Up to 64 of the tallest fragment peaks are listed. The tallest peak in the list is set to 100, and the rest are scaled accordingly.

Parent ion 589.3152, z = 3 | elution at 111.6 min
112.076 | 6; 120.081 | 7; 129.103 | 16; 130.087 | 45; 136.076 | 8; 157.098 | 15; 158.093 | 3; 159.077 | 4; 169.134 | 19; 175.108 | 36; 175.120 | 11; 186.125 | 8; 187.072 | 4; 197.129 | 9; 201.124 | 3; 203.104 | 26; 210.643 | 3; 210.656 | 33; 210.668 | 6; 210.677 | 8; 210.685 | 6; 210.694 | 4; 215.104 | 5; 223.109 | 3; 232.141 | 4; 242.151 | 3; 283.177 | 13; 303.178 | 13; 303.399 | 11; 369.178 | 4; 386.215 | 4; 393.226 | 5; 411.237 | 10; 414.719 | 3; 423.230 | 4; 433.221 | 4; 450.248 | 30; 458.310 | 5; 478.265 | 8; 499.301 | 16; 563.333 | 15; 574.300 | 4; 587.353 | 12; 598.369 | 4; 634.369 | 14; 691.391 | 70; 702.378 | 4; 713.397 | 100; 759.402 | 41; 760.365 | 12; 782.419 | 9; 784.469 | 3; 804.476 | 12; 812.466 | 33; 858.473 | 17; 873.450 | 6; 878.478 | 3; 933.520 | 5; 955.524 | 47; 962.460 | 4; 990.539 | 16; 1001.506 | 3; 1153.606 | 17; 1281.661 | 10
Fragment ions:
175.120 y1
303.178 y3
450.248 y4
563.333 y5
634.369 y6
691.391 y7
804.476 y8
933.520 y9
990.539 y10
1153.606 y11
1281.661 y12
782.419 y15^2+
203.104 b2
962.460 b9
158.093 y1-17
433.221 y4-17
175.108 a2
242.151 int IGA
283.177 int PGK
411.237 int PGKQ
574.300 int PGKQY
120.081 imm. F
136.076 imm. Y
Top candidate: TTPGKQYGEIGALFGAR (confidence 99%)
Chemical formula: C79H124N22O24; Calculated monoisotopic mass: 1764.9159 Da; Mass error: +4.5 ppm; Intensity explained: 38%; Backbone bonds with an ion: 12 of 16; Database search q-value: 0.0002
Probably co-isolated: RTGAIVDVPVGDELLGR (3+), giving y2 232.141, b4 386.215, y4 458.310, b5 499.301, y5 587.353, b6 598.369, y6 702.378, b7 713.397, y7 759.402, b8 812.466, y8 858.473, y9 955.524

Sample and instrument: The sample derives from Drosophila melanogaster. Protein cleavage by trypsin. Ions fragmented via HCD.